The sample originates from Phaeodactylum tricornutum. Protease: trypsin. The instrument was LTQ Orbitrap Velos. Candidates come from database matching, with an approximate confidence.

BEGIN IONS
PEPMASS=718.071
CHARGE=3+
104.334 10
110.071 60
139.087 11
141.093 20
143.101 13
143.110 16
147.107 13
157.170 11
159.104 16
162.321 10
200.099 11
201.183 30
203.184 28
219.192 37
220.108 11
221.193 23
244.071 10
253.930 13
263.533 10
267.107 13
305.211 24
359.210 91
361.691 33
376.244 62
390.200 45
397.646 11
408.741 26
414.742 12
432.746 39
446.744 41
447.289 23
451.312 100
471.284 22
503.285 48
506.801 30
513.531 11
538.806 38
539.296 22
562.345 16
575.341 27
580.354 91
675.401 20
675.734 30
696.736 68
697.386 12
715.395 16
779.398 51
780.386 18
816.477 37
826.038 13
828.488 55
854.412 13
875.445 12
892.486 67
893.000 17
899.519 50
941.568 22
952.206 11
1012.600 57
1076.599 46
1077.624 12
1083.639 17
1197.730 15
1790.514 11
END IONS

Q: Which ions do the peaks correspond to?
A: 451.312 is y1 +K[iTRAQ8plex]; 580.354 is y2 +E; 359.210 is y3^2+ +H; 816.477 is y4 +V; 408.741 is y4^2+; 538.806 is y6^2+ +LM[Oxidation]; 376.244 is b1 +[iTRAQ8plex]-A; 447.289 is b2 +A; 575.341 is b3 +Q; 779.398 is b5 +M[Oxidation]G; 892.486 is b6 +I; 1076.599 is b8 +LA; 562.345 is y2-H2O; 899.519 is y5-CH4SO; 1012.600 is y6-CH4SO; 506.801 is y6-CH4SO^2+; 1083.639 is y7-CH4SO; 715.395 is b5-CH4SO; 875.445 is b6-NH3; 941.568 is b7-CH4SO; 696.736 is p-CH4SO^3+; 267.107 is int HE; 110.071 is immonium H; 305.211 is cleaved tag

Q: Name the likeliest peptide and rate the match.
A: [iTRAQ8plex]-AAQM[Oxidation]GILALM[Oxidation]VHEK[iTRAQ8plex]
Reliability: 99%

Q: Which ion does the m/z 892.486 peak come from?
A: mz=892.486; ion=b6; description=the first 6 residues (AAQMGI), charge 1+

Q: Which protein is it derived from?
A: Fucoxanthin-chlorophyll a-c binding protein F, chloroplastic (FCPF, Q41094), residues 176 to 189 (other genes whose proteins hold it: 2).

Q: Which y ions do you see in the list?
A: y1, y2, y3, y4 and y6.